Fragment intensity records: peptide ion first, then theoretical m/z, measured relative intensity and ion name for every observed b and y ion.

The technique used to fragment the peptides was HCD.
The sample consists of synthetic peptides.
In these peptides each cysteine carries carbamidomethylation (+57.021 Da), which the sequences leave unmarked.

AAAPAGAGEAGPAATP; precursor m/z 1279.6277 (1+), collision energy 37
116.071 | 26% [y1]; 143.081 | 24% [b2]; 214.119 | 30% [b3]
217.118 | 23% [y2]; 288.155 | 2% [y3]; 311.171 | 50% [b4]
359.193 | 3% [y4]; 439.230 | 100% [b6]; 456.245 | 13% [y5]
510.267 | 31% [b7]; 567.289 | 20% [b8]; 696.331 | 37% [b9]
767.368 | 6% [b10]; 824.390 | 8% [b11]; 921.442 | 6% [b12]
992.480 | 4% [b13]

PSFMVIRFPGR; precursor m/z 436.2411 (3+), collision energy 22
185.092 | 7% [b2]; 332.160 | 1% [b3]; 373.227 | 2% [y6^2]
422.761 | 4% [y7^2]; 476.262 | 1% [y4]; 488.281 | 11% [y8^2]
561.816 | 51% [y9^2]; 605.332 | 100% [y10^2]

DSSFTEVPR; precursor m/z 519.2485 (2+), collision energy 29
175.119 | 7% [y1]; 203.066 | 8% [b2]; 272.172 | 31% [y2]
290.098 | 11% [b3]; 301.169 | 2% [y5^2]; 371.240 | 23% [y3]
374.703 | 5% [y6^2]; 500.283 | 37% [y4]; 538.214 | 1% [b5]
601.330 | 100% [y5]; 748.399 | 83% [y6]; 835.431 | 29% [y7]

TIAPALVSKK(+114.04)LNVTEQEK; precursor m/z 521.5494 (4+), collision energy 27
147.113 | 3% [y1]; 215.139 | 31% [b2]; 286.176 | 6% [b3]
383.229 | 1% [b4]; 404.214 | 1% [y3]; 424.211 | 2% [y7^2]
454.266 | 5% [b5]; 506.283 | 4% [y12^3]; 533.257 | 4% [y4]
567.350 | 6% [b6]; 567.656 | 2% [y14^3]; 600.007 | 84% [y15^3]
601.822 | 2% [y9^2]; 618.887 | 3% [b11^2]; 623.686 | 100% [y16^3]
634.304 | 24% [y5]; 665.870 | 5% [y10^2]; 709.386 | 50% [y11^2]
733.373 | 9% [y6]; 758.920 | 42% [y12^2]; 815.462 | 26% [y13^2]
847.416 | 12% [y7]; 850.981 | 36% [y14^2]; 899.507 | 8% [y15^2]
960.500 | 4% [y8]

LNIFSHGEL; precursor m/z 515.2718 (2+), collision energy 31
132.102 | 19% [y1]; 228.134 | 100% [b2]; 341.218 | 14% [b3]
455.225 | 43% [y4]; 542.257 | 41% [y5]; 689.325 | 61% [y6]
802.409 | 60% [y7]; 916.452 | 42% [y8]

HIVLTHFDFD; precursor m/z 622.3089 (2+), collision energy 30
251.150 | 64% [b2]; 281.113 | 12% [y2]; 350.219 | 17% [b3]
351.208 | 40% [b6^2]; 424.742 | 9% [b7^2]; 482.256 | 100% [b8^2]
543.209 | 5% [y4]; 555.790 | 14% [b9^2]; 564.350 | 12% [b5]
680.267 | 14% [y5]; 701.409 | 7% [b6]; 781.315 | 9% [y6]
993.468 | 39% [y8]; 1106.552 | 12% [y9]

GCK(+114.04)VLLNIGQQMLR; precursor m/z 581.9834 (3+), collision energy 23
175.119 | 5% [y1]; 218.059 | 3% [b2]; 274.155 | 1% [y4^2]
288.203 | 4% [y2]; 336.679 | 2% [b5^2]; 338.184 | 2% [y5^2]
366.695 | 6% [y6^2]; 393.221 | 5% [b6^2]; 419.243 | 8% [y3]
423.237 | 14% [y7^2]; 450.242 | 19% [b7^2]; 460.197 | 6% [b3]
480.258 | 9% [y8^2]; 506.784 | 17% [b8^2]; 535.295 | 6% [b9^2]
536.800 | 7% [y9^2]; 547.302 | 20% [y4]; 559.266 | 10% [b4]
593.342 | 4% [y10^2]; 599.324 | 4% [b10^2]; 642.876 | 2% [y11^2]
663.353 | 4% [b11^2]; 672.350 | 20% [b5]; 675.361 | 20% [y5]
728.874 | 2% [b12^2]; 732.382 | 100% [y6]; 763.945 | 11% [y12^2]
785.434 | 19% [b6]; 845.466 | 16% [y7]; 899.477 | 37% [b7]
959.509 | 13% [y8]; 1012.561 | 5% [b8]; 1069.582 | 2% [b9]
1072.593 | 1% [y9]

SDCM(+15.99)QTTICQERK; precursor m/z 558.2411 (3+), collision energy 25
203.066 | 26% [b2]; 303.214 | 3% [y2]; 360.677 | 3% [y5^2]
363.097 | 8% [b3]; 417.219 | 4% [y6^2]; 467.742 | 7% [y7^2]
518.266 | 17% [y8^2]; 582.296 | 23% [y9^2]; 655.813 | 46% [y10^2]
720.346 | 11% [y5]; 735.829 | 100% [y11^2]; 793.342 | 15% [y12^2]
840.286 | 3% [b7]; 934.477 | 2% [y7]

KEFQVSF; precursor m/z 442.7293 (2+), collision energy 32
166.086 | 100% [y1]; 253.118 | 55% [y2]; 258.145 | 9% [b2]
267.140 | 5% [b4^2]; 352.187 | 3% [y3]; 360.190 | 4% [b6^2]
405.213 | 6% [b3]; 533.272 | 28% [b4]; 632.340 | 22% [b5]
719.372 | 6% [b6]

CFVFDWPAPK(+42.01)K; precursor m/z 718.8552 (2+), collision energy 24
147.113 | 22% [y1]; 308.106 | 65% [b2]; 407.175 | 63% [b3]
414.271 | 58% [y3]; 582.361 | 67% [y5]; 669.270 | 11% [b5]
768.440 | 38% [y6]; 855.349 | 11% [b6]; 883.467 | 47% [y7]
1023.439 | 19% [b8]; 1030.536 | 100% [y8]; 1129.604 | 78% [y9]